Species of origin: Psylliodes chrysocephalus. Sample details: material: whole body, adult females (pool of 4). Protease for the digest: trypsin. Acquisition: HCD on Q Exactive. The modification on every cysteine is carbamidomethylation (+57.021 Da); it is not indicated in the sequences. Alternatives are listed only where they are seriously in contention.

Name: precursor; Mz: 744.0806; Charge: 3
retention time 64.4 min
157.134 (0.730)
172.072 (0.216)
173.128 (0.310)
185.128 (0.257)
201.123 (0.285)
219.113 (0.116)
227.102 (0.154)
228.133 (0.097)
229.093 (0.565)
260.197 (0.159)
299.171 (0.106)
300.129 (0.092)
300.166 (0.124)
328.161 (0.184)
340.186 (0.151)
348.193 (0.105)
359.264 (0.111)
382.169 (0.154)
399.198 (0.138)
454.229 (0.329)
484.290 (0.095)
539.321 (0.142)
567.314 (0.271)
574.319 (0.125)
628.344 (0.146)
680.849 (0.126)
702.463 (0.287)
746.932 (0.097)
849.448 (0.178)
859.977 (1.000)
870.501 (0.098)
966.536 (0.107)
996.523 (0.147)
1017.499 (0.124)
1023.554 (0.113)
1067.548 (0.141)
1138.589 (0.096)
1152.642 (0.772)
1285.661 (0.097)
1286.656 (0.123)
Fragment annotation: 260.197 [y2 +IK], 359.264 [y3 +V], 1152.642 [y10], 746.932 [y13 2+ +LNI], 859.977 [y15 2+ +PE], 966.536 [y18 2+ +GGV], 1023.554 [y19 2+ +N], 185.128 [b2 +AI], 299.171 [b3 +N], 157.134 [a2], 172.072 [int(NG)], 227.102 [int(PE)], 228.133 [int(IN)], 229.093 [int(NGG)], 328.161 [int(NGGV)], 340.186 [int(PEL)], 454.229 [int(PELN)], 567.314 [int(PELNI)]
Ranking:
#1 AINGGVPELNIPTHDPFVVIK (probable)
Mods: none
Molecular formula: C103H164N26O29
Monoisotopic mass: 2229.2158 Da
Intensity explained: 63%
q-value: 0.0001
Protein match: Uncharacterized protein (PSYICH_LOCUS2671, A0A9P0G995)
Residues: 34-54
Organism: Psylliodes chrysocephalus
Observed mass: 2229.220 Da
Another precursor seems to contribute: TVFAAFFQGEQLK, 2+, precursor 743.39. Ions: 201.123 [b2], 348.193 [b3], 574.319 [y5], 849.448 [y7], 1067.548 [y9], 1138.589 [y10], 1285.661 [y11]